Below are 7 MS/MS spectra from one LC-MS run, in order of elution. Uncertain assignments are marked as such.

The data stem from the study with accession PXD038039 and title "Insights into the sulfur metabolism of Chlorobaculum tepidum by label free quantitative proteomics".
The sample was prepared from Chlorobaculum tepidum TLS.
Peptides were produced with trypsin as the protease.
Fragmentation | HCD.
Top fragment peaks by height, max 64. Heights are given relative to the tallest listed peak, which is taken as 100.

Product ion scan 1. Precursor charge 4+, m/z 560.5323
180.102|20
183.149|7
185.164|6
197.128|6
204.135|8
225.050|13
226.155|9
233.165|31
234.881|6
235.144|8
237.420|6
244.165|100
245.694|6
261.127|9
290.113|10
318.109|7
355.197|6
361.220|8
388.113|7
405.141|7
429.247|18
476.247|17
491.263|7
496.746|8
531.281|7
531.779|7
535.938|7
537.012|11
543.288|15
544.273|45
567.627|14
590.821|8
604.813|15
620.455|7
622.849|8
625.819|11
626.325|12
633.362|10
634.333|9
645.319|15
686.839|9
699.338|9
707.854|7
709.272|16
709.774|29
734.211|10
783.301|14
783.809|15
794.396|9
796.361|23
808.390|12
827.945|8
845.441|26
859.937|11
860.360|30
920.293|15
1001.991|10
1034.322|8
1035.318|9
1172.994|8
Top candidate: NGSYVLHRPLFM[Oxidation]YTN[Deamidated]GQPK
Posterior probability: 85%
Other contenders: none of these (confidence 15%)
Chemical formula: C101H151N27O29S; Calculated monoisotopic mass: 2238.0892 Da; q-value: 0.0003
Identified fragments:
m/z 244.165: y2
m/z 544.273: y5
m/z 429.247: y4
m/z 645.319: y6
m/z 808.390: y7
m/z 859.937: y14 2+
m/z 226.155: y2-H2O
m/z 634.333: b11-NH3 2+
m/z 794.396: y13-H2O 2+
m/z 827.945: y14-CH4SO 2+
m/z 707.854: b12-NH3 2+
m/z 405.141: b4-NH3
m/z 535.938: y13 3+
m/z 355.197: y3-NH3

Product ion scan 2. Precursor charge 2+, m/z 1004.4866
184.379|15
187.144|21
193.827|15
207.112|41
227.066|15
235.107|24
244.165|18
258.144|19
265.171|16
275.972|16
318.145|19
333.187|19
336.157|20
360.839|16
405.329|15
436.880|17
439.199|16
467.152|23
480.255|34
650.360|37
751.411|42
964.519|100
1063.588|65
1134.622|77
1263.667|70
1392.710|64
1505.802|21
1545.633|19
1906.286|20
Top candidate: EN[Deamidated]GGGSLEEAVNVTGLFTGR
Posterior probability: 90%
Other contenders: none in contention
Chemical formula: C84H134N24O33; Calculated monoisotopic mass: 2006.9545 Da
Identified fragments:
m/z 964.519: y9
m/z 1134.622: y11
m/z 1263.667: y12
m/z 1063.588: y10
m/z 1392.710: y13
m/z 751.411: y7
m/z 650.360: y6
m/z 480.255: y4
m/z 1505.802: y14
m/z 333.187: y3
m/z 258.144: GSL internal
m/z 227.066: b2-H2O

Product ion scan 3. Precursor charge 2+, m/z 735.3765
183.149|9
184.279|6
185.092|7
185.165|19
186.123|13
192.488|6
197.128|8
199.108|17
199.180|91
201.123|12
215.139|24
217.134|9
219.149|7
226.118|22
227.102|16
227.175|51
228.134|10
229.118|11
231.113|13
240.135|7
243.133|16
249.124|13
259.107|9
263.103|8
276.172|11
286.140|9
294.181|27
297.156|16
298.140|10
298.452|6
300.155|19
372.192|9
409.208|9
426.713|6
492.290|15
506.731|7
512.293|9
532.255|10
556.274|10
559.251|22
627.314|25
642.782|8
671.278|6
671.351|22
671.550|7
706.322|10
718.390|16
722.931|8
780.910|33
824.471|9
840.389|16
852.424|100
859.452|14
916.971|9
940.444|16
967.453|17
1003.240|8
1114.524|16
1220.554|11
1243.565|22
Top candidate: LLEFDPQAFDFK
Posterior probability: 90%
Other contenders: none in contention
Chemical formula: C71H100N14O20; Calculated monoisotopic mass: 1468.7238 Da; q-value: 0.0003
Identified fragments:
m/z 852.424: y7
m/z 199.180: a2
m/z 227.175: b2
m/z 294.181: y2
m/z 627.314: y5
m/z 559.251: PQAFD internal
m/z 1243.565: y10
m/z 967.453: y8
m/z 1114.524: y9
m/z 297.156: PQA internal
m/z 276.172: y2-H2O
m/z 706.322: PQAFDF internal
m/z 556.274: y4
m/z 409.208: y3
m/z 426.713: y7 2+

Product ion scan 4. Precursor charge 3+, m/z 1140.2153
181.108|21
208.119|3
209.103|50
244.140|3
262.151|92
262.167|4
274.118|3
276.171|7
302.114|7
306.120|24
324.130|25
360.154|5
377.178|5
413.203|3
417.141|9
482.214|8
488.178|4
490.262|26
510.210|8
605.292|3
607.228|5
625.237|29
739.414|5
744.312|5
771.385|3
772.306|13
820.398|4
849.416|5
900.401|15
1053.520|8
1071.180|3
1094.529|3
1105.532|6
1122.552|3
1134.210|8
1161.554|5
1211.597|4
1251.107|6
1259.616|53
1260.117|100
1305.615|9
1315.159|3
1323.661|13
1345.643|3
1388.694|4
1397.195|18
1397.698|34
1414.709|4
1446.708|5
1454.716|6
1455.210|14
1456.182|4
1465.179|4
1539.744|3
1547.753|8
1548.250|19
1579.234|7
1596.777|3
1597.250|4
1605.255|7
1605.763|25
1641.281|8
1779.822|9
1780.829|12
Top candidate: HADWDFKPVSEIGRPFTEAEQQIMDIDSR selected as M+1
Posterior probability: 99%
Other contenders: none in contention
Chemical formula: C150H225N41O49S; Calculated monoisotopic mass: 3416.6096 Da; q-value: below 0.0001
Identified fragments:
m/z 1260.117: y22 2+ isotope
m/z 262.151: y2
m/z 1259.616: y22 2+
m/z 209.103: b2
m/z 1397.698: y24 2+ isotope
m/z 625.237: b5
m/z 490.262: y4
m/z 324.130: b3
m/z 1605.763: y27 2+ isotope
m/z 306.120: b3-H2O
m/z 181.108: a2
m/z 1548.250: y26 2+ isotope
m/z 1397.195: y24 2+
m/z 900.401: b7
m/z 1455.210: y25 2+ isotope
m/z 1323.661: y23 2+
m/z 772.306: b6
m/z 1780.829: y15 isotope
m/z 1779.822: y15
m/z 417.141: DWD internal
m/z 1305.615: y11
m/z 482.214: a4
m/z 1134.210: parent-NH3 3+
m/z 1053.520: y18 2+
m/z 1547.753: y26 2+
m/z 510.210: b4
m/z 1605.255: y27 2+
m/z 302.114: DW internal
m/z 276.171: FK internal
m/z 1105.532: y9
m/z 1454.716: y25 2+
m/z 1251.107: y22-NH3 2+
m/z 377.178: y3
m/z 607.228: b5-H2O
m/z 1161.554: y20 2+
m/z 849.416: y7
m/z 744.312: a6
m/z 360.154: y3-NH3
m/z 488.178: ADWD internal
m/z 1456.182: b25-NH3 2+
m/z 1388.694: y24-NH3 2+
m/z 274.118: DW-CO internal
m/z 413.203: PVSE internal
m/z 244.140: y2-H2O
m/z 1315.159: y23-NH3 2+
m/z 605.292: y5

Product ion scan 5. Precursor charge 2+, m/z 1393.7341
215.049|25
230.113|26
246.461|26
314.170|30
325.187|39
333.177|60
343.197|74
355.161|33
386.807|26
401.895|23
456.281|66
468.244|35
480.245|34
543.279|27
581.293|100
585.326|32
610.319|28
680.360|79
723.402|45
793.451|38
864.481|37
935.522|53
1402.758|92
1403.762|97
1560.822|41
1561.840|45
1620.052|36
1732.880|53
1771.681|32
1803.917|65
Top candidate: LISAALEAGGVAGDGTPEQIAALVTFGEK selected as M+1
Posterior probability: 90%
Other contenders: none in contention
Chemical formula: C123H201N31O42; Calculated monoisotopic mass: 2784.4545 Da; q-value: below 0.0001
Identified fragments:
m/z 581.293: y5
m/z 1403.762: y13 isotope
m/z 1402.758: y13
m/z 680.360: y6
m/z 343.197: ISAA internal
m/z 456.281: b5
m/z 1803.917: y18
m/z 333.177: y3
m/z 935.522: y9
m/z 1732.880: y17
m/z 1560.822: y15
m/z 793.451: y7
m/z 864.481: y8
m/z 468.244: PEQI internal
m/z 480.245: y4
m/z 355.161: PEQ internal
m/z 314.170: ALE internal
m/z 610.319: PEQIAA internal
m/z 230.113: SAA internal

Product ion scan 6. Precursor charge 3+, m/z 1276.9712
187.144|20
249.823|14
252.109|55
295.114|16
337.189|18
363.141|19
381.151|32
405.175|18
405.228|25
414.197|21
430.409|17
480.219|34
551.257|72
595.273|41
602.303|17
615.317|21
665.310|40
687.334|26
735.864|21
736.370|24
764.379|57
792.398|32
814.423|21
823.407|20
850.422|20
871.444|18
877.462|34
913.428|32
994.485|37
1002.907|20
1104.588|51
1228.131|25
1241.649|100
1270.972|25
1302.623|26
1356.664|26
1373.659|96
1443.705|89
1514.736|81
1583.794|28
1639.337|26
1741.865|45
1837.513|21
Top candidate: HNEVAPHQFEIAPIFEQVNLASDHNLLVMEVMR selected as M+1
Posterior probability: 99%
Other contenders: none in contention
Chemical formula: C170H263N47O50S2; Calculated monoisotopic mass: 3826.8923 Da; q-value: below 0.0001
Identified fragments:
m/z 1241.649: y10
m/z 1373.659: b12
m/z 1443.705: y12
m/z 1514.736: y13
m/z 551.257: b5
m/z 764.379: y6
m/z 252.109: b2
m/z 1104.588: y9
m/z 1741.865: y15
m/z 595.273: b10 2+
m/z 665.310: y5
m/z 994.485: b17 2+
m/z 877.462: y7
m/z 480.219: b4
m/z 792.398: b14 2+
m/z 381.151: b3
m/z 913.428: b8
m/z 1583.794: b14
m/z 1356.664: y11
m/z 687.334: b12 2+
m/z 1639.337: y28 2+
m/z 1302.623: b11
m/z 405.228: y3
m/z 1270.972: parent-NH3 3+
m/z 1228.131: y21 2+
m/z 736.370: b13 2+ isotope
m/z 615.317: PIFEQ internal
m/z 814.423: y14 2+
m/z 735.864: b13 2+
m/z 414.197: NEVA internal
m/z 363.141: b3-H2O
m/z 871.444: y15 2+
m/z 405.175: QFE internal

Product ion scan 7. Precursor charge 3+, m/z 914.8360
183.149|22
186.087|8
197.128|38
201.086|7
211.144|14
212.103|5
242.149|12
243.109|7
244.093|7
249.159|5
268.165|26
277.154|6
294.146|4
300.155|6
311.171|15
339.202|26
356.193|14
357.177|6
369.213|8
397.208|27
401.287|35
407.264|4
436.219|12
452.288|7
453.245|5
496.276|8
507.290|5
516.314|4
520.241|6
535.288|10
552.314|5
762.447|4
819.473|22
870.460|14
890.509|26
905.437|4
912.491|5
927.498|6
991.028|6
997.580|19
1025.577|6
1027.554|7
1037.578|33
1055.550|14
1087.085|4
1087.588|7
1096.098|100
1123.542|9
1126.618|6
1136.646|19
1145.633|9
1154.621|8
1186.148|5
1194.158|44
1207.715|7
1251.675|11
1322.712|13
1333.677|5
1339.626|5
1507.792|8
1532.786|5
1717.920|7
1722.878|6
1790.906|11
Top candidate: no peptide assigned